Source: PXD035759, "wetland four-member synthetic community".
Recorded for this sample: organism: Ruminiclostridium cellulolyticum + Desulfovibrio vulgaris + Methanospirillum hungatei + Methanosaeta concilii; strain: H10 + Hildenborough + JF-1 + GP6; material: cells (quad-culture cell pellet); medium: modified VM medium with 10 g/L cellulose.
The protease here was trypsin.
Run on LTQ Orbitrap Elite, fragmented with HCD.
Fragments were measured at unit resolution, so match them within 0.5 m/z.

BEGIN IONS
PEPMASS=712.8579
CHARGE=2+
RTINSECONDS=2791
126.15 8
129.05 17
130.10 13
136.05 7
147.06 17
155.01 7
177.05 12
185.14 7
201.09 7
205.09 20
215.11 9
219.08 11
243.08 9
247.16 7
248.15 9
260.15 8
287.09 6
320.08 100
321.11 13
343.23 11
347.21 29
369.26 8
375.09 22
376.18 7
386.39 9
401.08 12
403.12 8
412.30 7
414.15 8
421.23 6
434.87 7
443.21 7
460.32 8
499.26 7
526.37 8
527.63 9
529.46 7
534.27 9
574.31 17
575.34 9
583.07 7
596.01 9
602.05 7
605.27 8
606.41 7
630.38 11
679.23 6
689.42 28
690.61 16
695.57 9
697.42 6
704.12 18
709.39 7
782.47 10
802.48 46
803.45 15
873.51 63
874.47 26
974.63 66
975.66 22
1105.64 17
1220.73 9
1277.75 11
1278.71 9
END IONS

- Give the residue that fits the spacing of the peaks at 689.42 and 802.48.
  Subtraction gives 113.06, which matches the residue mass of leucine or isoleucine (L/I) (113.08).

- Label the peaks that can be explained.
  {"y1-H2O+": 129.05, "y1+": 147.06, "a2+": 177.05, "b2+": 205.09, "y2-NH3+": 243.08, "y2+": 260.15, "b3+": 320.08, "y3+": 347.21, "y4-NH3+": 443.21, "y4+": 460.32, "b5-H2O+": 534.27, "y5+": 574.31, "y5+ M+1": 575.34, "b6-H2O+": 605.27, "y12-H2O++": 630.38, "y6+": 689.42, "y6+ M+1": 690.61, "precursor-H2O++": 704.12, "y7+": 802.48, "y7+ M+1": 803.45, "y8+": 873.51, "y8+ M+1": 874.47, "y9+": 974.63, "y9+ M+1": 975.66, "y10+": 1105.64, "y11+": 1220.73, "y12+": 1277.75, "y12+ M+1": 1278.71}

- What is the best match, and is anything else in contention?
  FGDMTALDNISLK, 99%

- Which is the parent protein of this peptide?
  ABC transporter related (Ccel_2608, B8I6U4, Ruminiclostridium cellulolyticum), residues 13 to 25.

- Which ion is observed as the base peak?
  Identity of m/z 320.08: b3+ - the first 3 residues (FGD), charge 1+.

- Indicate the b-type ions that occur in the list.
  b2 and b3.